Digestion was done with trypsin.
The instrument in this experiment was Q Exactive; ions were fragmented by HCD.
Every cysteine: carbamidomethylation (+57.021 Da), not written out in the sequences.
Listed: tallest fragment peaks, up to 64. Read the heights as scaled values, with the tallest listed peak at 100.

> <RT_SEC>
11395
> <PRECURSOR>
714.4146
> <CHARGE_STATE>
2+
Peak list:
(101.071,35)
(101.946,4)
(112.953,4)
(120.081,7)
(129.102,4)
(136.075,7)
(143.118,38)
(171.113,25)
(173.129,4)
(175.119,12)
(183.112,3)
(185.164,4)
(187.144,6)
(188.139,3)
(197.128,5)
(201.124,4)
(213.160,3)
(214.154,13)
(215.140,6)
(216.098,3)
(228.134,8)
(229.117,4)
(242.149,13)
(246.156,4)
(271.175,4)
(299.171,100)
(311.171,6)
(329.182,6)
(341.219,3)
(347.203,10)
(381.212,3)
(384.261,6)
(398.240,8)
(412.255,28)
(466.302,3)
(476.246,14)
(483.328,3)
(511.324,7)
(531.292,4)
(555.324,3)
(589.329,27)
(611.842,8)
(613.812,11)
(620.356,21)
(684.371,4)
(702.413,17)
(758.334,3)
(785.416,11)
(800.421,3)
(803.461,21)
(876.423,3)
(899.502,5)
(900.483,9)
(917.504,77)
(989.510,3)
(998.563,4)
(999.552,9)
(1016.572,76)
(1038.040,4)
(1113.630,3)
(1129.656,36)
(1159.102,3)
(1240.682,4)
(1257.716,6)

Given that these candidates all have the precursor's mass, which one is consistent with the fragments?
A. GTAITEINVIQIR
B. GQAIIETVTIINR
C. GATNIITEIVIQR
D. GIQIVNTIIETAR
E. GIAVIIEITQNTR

Answer: D
Matches (b and y ions) = 2 for A, 1 for B, 2 for C, 15 for D and 5 for E.

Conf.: almost certain
Peak assignments: y1 at 175.119, y2 at 246.156, y3 at 347.203, y4 at 476.246, y5 at 589.329, y6 at 702.413, y7 at 803.461, y8 at 917.504, y9 at 1016.572, y10 at 1129.656, y11 at 1257.716, b2 at 171.113, b3 at 299.171, b4 at 412.255, b5 at 511.324, y8-NH3 at 900.483, y9-H2O at 998.563, y9-NH3 at 999.552, y11-NH3 at 1240.682, y11-H2O++ at 620.356, a2 at 143.118, a3 at 271.175, a4 at 384.261, a5 at 483.328, internal IV-CO at 185.164, internal TI-CO at 187.144, internal TI-H2O at 197.128, internal IV at 213.160, internal IQ-CO at 214.154, internal TI at 215.140, internal NT at 216.098, internal IQ at 242.149, internal QIV at 341.219, imm Q at 101.071
Likely also present: LNTIVELNSNTINKYELITETGHLK, charge 4, m/z 715.14; its peaks: b2 at 228.134, b3 at 329.182, y5 at 555.324, y6 at 684.371, y7 at 785.416